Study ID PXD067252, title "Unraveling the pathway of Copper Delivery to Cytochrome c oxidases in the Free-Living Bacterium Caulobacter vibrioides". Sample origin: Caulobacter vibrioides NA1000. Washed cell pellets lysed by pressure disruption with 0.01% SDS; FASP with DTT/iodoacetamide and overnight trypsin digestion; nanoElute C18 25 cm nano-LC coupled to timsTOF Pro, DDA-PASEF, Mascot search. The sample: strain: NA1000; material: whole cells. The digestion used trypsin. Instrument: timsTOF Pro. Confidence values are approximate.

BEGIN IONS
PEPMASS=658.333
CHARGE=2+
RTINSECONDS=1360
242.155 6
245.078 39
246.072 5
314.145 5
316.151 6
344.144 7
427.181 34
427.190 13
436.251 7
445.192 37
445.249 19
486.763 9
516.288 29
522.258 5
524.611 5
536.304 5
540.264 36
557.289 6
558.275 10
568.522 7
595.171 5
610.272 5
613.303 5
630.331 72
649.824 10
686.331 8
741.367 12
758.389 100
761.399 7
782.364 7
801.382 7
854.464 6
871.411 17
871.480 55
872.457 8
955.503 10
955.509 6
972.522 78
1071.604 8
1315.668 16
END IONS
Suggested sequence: DEVTLQNAQAAR [very high]
Molecular formula: C53H90N18O21
Monoisotopic mass: 1314.6528 Da
Share of listed intensity explained: 85%
Cleavages seen: 7 of 11
Protein: AtzE family amidohydrolase (CCNA_02696, A0A0H3CAH9)
Measured neutral mass: 1314.651 Da
Order not fixed by the main ion series: D1-E2, Q9-R12
Peaks accounted for: y7 758.389, y9 972.522, y6 630.331, y8 871.480, b2 245.078, b4 445.192, b5-18 540.264, b4-18 427.181, y5 516.288, y4 445.249, b8 871.411, y7-17 741.367, b5 558.275, parent-17^2 649.824, y9-17 955.503, y9^2 486.763, b6 686.331, y10 1071.604, b7-18 782.364, b3 344.144, a3 316.151, y6-17 613.303, int QNA 314.145, y10^2 536.304